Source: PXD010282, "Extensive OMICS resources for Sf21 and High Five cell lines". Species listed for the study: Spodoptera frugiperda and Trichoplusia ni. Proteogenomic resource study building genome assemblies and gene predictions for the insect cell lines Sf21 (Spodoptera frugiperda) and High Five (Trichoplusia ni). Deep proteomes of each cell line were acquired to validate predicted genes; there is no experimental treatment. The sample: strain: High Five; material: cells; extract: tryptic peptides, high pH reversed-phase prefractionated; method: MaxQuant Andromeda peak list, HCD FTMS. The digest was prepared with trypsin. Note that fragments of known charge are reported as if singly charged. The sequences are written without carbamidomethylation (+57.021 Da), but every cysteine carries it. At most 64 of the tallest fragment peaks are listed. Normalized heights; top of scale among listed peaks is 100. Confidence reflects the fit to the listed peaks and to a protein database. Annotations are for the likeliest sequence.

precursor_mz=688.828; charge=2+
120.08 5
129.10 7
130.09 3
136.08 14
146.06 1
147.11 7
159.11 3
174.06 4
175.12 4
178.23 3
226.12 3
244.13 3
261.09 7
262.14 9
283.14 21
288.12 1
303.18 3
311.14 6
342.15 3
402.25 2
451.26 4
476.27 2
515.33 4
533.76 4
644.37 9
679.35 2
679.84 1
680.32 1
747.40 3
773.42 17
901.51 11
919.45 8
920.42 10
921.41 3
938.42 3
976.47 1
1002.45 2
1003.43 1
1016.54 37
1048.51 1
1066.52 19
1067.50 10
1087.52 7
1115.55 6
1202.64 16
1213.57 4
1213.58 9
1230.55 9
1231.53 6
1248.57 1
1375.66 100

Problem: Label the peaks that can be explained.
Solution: 147.11 is y1, 262.14 is y2, 747.40 is y6, 919.45 is y8, 1066.52 is y9, 533.76 is y9^2, 1213.58 is y10, 311.14 is b2, 1002.45 is b8, 1230.55 is b10, 129.10 is y1-18, 130.09 is y1-17, 244.13 is y2-18, 1048.51 is y9-18, 283.14 is a2, 680.32 is prec-17^2, 120.08 is immonium F, 136.08 is immonium Y

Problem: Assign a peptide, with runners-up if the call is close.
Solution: YFFGDRESIDK
Reliability: 99%
Could also be: nothing close

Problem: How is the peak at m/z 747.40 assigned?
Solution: m/z 747.40 is assigned as y6, that is, the last 6 residues (RESIDK), charge 1+.